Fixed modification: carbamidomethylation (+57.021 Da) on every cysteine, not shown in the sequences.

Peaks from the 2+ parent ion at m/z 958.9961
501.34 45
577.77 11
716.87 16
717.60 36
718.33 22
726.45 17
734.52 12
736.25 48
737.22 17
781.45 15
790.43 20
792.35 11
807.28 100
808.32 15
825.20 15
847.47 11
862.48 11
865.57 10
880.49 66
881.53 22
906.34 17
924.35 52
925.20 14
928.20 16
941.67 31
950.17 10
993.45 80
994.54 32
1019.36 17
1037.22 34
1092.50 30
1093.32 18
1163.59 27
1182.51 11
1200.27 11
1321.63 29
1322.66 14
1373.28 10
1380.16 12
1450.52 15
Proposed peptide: (-17.03)-QLLEEGTAVLYSEPEKK, probability 0.99
Modifications: cyclisation to pyroglutamate on the N-terminus
Chemical formula: C86H137N19O30
Mass error: -0.1 ppm
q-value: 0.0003
Protein: leucine--tRNA ligase (Os09g0378300, A3BYB3)
Species: Oryza sativa
Precursor neutral mass: 1915.978 Da
Order not shown by the fragments: Q1-L3, G6-T7, S12-E13, P14-K17
Fragment ions: 501.34 -> y4, 717.60 -> y6, 736.25 -> b7-H2O, 781.45 -> y14-H2O++, 790.43 -> y14++, 807.28 -> b8-H2O, 825.20 -> b8, 880.49 -> y7, 881.53 -> y7 13C, 906.34 -> b9-H2O, 924.35 -> b9, 925.20 -> b9 13C, 950.17 -> precursor-H2O++, 993.45 -> y8, 994.54 -> y8 13C, 1019.36 -> b10-H2O, 1092.50 -> y9, 1093.32 -> y9 13C, 1163.59 -> y10, 1182.51 -> b11-H2O, 1321.63 -> y12, 1322.66 -> y12 13C, 1450.52 -> y13

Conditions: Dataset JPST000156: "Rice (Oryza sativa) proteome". The biological source of the sample is Oryza sativa. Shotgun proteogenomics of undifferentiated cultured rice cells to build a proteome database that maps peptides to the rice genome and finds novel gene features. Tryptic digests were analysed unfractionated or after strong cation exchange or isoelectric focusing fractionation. Experimental condition: material: undifferentiated cultured cells; extract: tryptic digest. The enzyme used for digestion was trypsin. The experiment used LTQ Orbitrap as its mass spectrometer. Fragments were measured at unit resolution, so match them within 0.5 m/z.